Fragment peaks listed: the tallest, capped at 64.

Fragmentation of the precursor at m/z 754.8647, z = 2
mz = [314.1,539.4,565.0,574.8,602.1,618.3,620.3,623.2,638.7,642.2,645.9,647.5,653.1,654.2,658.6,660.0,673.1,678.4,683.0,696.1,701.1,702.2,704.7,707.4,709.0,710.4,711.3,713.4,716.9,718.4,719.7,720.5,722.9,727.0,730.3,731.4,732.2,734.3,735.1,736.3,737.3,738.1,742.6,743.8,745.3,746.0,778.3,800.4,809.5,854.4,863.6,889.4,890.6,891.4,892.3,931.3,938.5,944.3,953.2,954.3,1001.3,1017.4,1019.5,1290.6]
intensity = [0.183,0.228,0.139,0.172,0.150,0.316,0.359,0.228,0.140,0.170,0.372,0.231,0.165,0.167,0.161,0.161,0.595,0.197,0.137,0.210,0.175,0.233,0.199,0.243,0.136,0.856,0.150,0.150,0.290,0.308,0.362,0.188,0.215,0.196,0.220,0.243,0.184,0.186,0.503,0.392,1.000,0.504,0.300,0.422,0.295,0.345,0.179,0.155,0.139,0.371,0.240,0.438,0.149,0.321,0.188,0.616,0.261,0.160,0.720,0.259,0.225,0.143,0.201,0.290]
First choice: FQSSAVSALQEAAEA
Conf.: 0.90
Modified residues: none | Elemental formula: C64H101N17O25 | Theoretical neutral mass: 1507.7155 Da | Bonds covered: 6 of 14 | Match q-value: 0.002 | Specificity: one end was not made by the enzyme | Residues whose order the peaks leave open: F1-V6, E11-A13, E14-A15
Explained peaks: [(618.3, "y6"), (620.3, "b6"), (707.4, "b7"), (731.4, "y7"), (746.0, "p-H2O++"), (778.3, "b8"), (889.4, "y9"), (891.4, "b9"), (892.3, "b9 M+1"), (1019.5, "b10"), (1290.6, "b13")]

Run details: Only two runs are present: one labelled as a control and one labelled 'PDSSalt', probably a salt treatment or a different sample type. The proteins underwent trypsin digestion. Fragmentation was carried out by CID. The fragment scans are low resolution (about ±0.5 m/z).